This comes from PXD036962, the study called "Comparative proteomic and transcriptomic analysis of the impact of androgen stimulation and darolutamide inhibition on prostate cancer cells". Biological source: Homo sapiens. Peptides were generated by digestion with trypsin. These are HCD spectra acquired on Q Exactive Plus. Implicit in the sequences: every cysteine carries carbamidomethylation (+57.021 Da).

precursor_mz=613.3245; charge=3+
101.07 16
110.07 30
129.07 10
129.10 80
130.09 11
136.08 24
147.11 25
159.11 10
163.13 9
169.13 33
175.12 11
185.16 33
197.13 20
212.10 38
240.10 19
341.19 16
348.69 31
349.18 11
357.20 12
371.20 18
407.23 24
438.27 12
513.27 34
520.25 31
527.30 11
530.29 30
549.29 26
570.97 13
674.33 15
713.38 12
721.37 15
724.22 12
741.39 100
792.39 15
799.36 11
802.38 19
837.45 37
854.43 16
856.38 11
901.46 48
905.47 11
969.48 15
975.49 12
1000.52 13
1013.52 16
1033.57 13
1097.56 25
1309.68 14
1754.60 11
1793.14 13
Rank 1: KISSNPNPVVQM(ox)SVGHK
Probability: 99%
Mods: oxidation on M12; Explained intensity: 50%; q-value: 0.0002; From protein: Extended synaptotagmin-2 (ESYT2, A0FGR8); Taxon: Homo sapiens; Precursor neutral mass: 1836.952 Da; Order not fixed by the main ion series: K1-N5, P6-N7, M12-V14, G15-H16
Annotated peaks: 741.39 b7+; 129.10 y1-H2O+; 901.46 y8+; 837.45 y8-CH4SO+; 513.27 b5-NH3+; 110.07 imm(H); 530.29 b5+; 549.29 y10++; 1097.56 y10+; 147.11 y1+; 802.38 y7+; 371.20 b7++; 101.07 imm(Q); 341.19 y3+; 674.33 y6+; 1000.52 y9+; 130.09 y1-NH3+